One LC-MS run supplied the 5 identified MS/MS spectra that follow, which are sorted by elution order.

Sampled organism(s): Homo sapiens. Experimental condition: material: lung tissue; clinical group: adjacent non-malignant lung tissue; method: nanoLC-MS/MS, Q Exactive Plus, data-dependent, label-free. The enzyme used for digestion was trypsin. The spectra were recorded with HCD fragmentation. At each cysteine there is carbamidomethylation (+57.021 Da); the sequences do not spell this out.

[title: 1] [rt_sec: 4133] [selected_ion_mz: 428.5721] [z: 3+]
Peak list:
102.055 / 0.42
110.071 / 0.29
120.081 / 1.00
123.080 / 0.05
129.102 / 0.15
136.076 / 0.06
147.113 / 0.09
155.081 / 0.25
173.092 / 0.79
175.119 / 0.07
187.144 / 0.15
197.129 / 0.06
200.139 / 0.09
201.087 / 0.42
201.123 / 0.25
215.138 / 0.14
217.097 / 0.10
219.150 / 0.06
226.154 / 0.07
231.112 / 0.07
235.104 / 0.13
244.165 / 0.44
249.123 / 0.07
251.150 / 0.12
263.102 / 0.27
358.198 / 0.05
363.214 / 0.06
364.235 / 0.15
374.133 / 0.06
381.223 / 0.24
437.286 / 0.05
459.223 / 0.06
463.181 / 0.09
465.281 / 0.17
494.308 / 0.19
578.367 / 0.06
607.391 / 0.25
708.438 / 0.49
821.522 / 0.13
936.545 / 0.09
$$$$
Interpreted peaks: 147.113 y1 +K, 244.165 y2 +P, 381.223 y3 +H, 494.308 y4 +I, 607.391 y5 +L, 708.438 y6 +T, 821.522 y7 +I, 936.545 y8 +N[Deamidated], 201.087 b2 +AE, 463.181 b4 +FN[Deamidated], 129.102 y1-18, 226.154 y2-18, 363.214 y3-18, 173.092 a2, 187.144 int. IT-28, 197.129 int. IT-18, 215.138 int. IT, 251.150 int. IH, 263.102 int. FN[Deamidated], 364.235 int. LIH, 465.281 int. TLIH, 102.055 immonium E, 110.071 immonium H, 120.081 immonium F
Peptide candidates:
1. AEFN[Deamidated]ITLIHPK: high
Precursor mass error: +1.8 ppm; Backbone bonds with an ion: 9 of 10; Source protein: Aminopeptidase N (ANPEP, P15144); Position in protein: 231-241; Measured neutral mass: 1282.694 Da

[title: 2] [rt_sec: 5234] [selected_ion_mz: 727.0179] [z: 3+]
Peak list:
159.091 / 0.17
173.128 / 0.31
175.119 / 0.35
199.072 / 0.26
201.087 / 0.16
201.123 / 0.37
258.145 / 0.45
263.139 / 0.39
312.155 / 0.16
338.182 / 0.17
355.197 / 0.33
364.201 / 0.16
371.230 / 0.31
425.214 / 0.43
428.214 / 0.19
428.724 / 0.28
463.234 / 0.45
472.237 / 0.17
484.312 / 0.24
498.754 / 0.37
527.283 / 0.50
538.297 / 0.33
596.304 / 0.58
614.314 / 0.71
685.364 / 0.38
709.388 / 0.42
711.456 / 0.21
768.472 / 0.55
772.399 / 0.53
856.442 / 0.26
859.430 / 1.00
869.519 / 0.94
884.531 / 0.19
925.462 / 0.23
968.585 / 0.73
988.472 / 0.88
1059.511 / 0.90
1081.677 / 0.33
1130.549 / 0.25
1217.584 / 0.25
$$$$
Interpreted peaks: 175.119 y1 +R, 338.182 y2 +Y, 425.214 y3 +S, 538.297 y4 +L, 685.364 y5 +F, 772.399 y6 +S, 859.430 y7 +S, 988.472 y8 +E, 1059.511 y9 +A, 1130.549 y10 +A, 1217.584 y11 +S
Peptide candidates:
1. [Acetyl]-M[Oxidation]GSSLVSIESAAESSFLSYR: fairly high
Precursor mass error: +7.7 ppm; Backbone bonds with an ion: 11 of 19; Source protein: Macrophage mannose receptor 1 (MRC1, P22897); Position in protein: 1266-1285; Measured neutral mass: 2178.032 Da

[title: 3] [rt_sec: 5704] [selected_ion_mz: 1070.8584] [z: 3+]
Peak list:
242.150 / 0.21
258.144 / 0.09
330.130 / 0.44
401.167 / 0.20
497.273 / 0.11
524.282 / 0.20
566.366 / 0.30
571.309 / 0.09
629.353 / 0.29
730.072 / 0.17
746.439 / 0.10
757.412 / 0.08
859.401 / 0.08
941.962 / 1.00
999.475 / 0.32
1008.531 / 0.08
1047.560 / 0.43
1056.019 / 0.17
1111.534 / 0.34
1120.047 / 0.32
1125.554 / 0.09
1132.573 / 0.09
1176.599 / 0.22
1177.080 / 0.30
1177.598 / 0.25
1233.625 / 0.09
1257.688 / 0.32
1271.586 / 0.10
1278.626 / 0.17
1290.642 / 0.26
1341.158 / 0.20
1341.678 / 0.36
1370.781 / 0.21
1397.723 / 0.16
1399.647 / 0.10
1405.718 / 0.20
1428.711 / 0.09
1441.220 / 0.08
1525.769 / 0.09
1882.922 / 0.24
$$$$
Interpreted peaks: 746.439 y7, 1008.531 y9 +FD, 1882.922 y17, 941.962 y17^2+, 999.475 y18^2+ +D, 1056.019 y19^2+ +I, 1120.047 y20^2+ +Q, 1176.599 y21^2+ +L, 1290.642 y23^2+ +DL, 1341.158 y24^2+ +T, 330.130 b3 +DDV, 401.167 b4 +A, 1111.534 y20-17^2+, 242.150 int. LQ, 258.144 int. KE
Peptide candidates:
1. DDVAQTDLLQIDPNFGSKEDFDSLLQSAK via the M+1 peak: fairly high
Backbone bonds with an ion: 11 of 28; Source protein: Amino acid transporter heavy chain SLC3A2 (SLC3A2, P08195); Position in protein: 270-298; Measured neutral mass: 3209.553 Da (M+1 peak)

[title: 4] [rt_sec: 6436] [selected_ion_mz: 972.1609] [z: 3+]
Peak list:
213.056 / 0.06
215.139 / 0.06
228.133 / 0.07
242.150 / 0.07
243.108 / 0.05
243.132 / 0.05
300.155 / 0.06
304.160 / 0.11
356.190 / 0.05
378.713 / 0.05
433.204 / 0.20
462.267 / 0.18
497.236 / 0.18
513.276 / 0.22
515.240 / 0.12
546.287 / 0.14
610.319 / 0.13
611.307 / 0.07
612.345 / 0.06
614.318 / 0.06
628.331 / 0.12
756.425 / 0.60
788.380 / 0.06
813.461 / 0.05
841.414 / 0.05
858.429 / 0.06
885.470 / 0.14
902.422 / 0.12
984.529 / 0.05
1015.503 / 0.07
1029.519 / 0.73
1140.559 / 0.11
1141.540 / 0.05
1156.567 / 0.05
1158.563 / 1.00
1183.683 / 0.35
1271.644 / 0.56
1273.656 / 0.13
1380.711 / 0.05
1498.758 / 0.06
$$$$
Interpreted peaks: 304.160 y2 +ER, 433.204 y3 +E, 546.287 y4 +L, 756.425 y6 +PI, 378.713 y6^2+, 885.470 y7 +E, 1029.519 y9 +GS, 1158.563 y10 +E, 1271.644 y11 +I, 1498.758 y13 +NL, 300.155 b3 +ADL, 515.240 b5 +NT, 628.331 b6 +I, 858.429 b8 +TE, 1140.559 y10-18, 1141.540 y10-17, 497.236 b5-18, 610.319 b6-18, 611.307 b6-17, 215.139 int. TI, 228.133 int. LN, 242.150 int. LQ, 243.108 int. QN, 243.132 int. IE, 356.190 int. LQN
Peptide candidates:
1. ADLNTITESSAALQNLIEGSEPILEER via the M+1 peak: fairly high
Backbone bonds with an ion: 13 of 26; Source protein: Utrophin (UTRN, P46939); Position in protein: 1599-1625; Measured neutral mass: 2913.461 Da (M+1 peak)

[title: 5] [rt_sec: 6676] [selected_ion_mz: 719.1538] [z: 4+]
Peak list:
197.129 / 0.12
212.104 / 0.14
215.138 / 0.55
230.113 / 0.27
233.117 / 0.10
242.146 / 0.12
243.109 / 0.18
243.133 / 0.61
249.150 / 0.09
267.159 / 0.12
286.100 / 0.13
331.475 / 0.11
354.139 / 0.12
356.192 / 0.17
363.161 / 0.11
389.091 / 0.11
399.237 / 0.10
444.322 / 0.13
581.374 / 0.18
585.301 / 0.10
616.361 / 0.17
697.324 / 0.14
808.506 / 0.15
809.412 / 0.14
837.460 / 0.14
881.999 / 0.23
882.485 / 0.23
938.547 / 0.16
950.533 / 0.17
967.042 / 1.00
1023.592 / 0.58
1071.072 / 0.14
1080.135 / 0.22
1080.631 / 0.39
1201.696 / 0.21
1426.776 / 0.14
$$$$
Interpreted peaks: 444.322 y4, 581.374 y5 +H, 808.506 y7 +QV, 881.999 y16^2+, 938.547 y17^2+ +I, 967.042 y18^2+ +G, 1023.592 y19^2+ +L, 1080.135 y20^2+ +L, 243.133 b2 +IE, 837.460 y15-18^2+, 697.324 b6-17, 809.412 b7-18, 215.138 a2, 212.104 int. TQ-18, 230.113 int. TQ, 243.109 int. QN, 356.192 int. NQL, 399.237 int. RLE, 1080.631 y20^2+ isotope
Peptide candidates:
1. IETQNQLLGIADRLEAGLEQVHLALK via the M+1 peak: fairly high
Backbone bonds with an ion: 9 of 25; Source protein: Dysferlin (DYSF, O75923); Position in protein: 672-697; Measured neutral mass: 2872.586 Da (M+1 peak)